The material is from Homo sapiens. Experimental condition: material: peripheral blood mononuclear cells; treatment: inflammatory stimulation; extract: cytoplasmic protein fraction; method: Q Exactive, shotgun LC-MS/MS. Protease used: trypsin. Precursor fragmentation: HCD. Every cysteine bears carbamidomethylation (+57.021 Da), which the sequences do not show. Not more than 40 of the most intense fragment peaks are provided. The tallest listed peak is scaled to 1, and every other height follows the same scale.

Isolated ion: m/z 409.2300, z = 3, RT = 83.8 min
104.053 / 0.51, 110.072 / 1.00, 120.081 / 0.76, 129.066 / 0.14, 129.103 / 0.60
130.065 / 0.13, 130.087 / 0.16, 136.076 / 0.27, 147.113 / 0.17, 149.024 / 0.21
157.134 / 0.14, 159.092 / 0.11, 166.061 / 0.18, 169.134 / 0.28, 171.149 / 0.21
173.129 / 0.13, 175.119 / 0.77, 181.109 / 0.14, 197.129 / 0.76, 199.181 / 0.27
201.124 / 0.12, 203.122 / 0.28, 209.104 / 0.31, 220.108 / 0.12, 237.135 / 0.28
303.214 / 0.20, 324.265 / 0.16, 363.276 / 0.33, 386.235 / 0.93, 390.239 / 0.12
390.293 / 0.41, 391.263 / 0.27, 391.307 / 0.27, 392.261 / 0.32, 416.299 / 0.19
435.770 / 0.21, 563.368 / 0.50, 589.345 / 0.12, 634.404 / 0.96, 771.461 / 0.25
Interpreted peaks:
y1 +R: 175.119
y2 +K: 303.214
y3 +I: 416.299
y4 +F: 563.368
y5 +A: 634.404
y6 +H: 771.461
y6(2+): 386.235
y7(2+) +V: 435.770
a2: 197.129
int. HA-28: 181.109
int. HA: 209.104
int. VH: 237.135
immonium M: 104.053
immonium H: 110.072
immonium F: 120.081
Match: (-17.03)-QLMVHAFIKR, 90%
Mods: cyclisation to pyroglutamate on the N-terminus; Calculated monoisotopic mass: 1224.6801 Da; Error: -9.7 ppm; Bond coverage: 7 of 9; Protein: Dual specificity mitogen-activated protein kinase kinase 1 (MAP2K1, Q02750); Protein positions: 354-363; Taxon: Homo sapiens; Measured neutral mass: 1224.668 Da; Order taken from the database: Q1-M3